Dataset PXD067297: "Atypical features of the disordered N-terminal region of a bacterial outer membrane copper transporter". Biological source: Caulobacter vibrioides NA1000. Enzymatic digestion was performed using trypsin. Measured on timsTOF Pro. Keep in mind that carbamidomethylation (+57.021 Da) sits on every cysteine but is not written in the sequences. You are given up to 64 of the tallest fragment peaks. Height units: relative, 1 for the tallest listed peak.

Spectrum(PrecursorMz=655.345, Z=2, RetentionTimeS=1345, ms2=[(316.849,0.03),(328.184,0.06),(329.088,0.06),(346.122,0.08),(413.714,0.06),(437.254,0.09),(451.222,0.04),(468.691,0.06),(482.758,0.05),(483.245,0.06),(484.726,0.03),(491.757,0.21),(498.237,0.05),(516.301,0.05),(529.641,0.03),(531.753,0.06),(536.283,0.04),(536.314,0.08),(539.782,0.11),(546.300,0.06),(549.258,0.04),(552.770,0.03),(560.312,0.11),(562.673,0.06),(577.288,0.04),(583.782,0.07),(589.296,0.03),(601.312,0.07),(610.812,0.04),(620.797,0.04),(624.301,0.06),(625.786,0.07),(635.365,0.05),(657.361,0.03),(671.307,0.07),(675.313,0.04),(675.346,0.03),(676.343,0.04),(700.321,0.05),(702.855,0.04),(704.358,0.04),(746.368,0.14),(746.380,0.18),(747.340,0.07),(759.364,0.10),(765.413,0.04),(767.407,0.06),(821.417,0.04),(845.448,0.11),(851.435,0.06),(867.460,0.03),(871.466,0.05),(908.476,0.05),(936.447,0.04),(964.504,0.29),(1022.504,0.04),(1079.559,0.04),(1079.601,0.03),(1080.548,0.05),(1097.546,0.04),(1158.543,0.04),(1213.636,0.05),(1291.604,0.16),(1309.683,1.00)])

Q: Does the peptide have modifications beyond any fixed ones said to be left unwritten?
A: No modifications to list.

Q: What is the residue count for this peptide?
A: 13 amino acid residues.

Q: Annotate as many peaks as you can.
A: 560.312 (y6); 675.346 (y7 +D); 746.380 (y8 +A); 845.448 (y9 +V); 491.757 (y10++ +H); 1097.546 (y11 +D); 328.184 (b3 +VLD); 821.417 (b8); 483.245 (b10++ +GS); 1022.504 (b11 +G); 964.504 (y10-H2O); 482.758 (y10-H2O++); 546.300 (b5-H2O); 1309.683 (precursor)

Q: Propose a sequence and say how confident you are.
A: VLDHVADAGSGLR (almost certain, 99%)

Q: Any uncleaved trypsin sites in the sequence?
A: The peptide contains none.

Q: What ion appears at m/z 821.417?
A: At m/z 821.417 the ion is b8, which denotes the first 8 residues (VLDHVADA), charge 1+.

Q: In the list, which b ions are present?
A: b3, b8, b10 and b11.

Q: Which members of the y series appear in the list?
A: y6, y7, y8, y9, y10 and y11.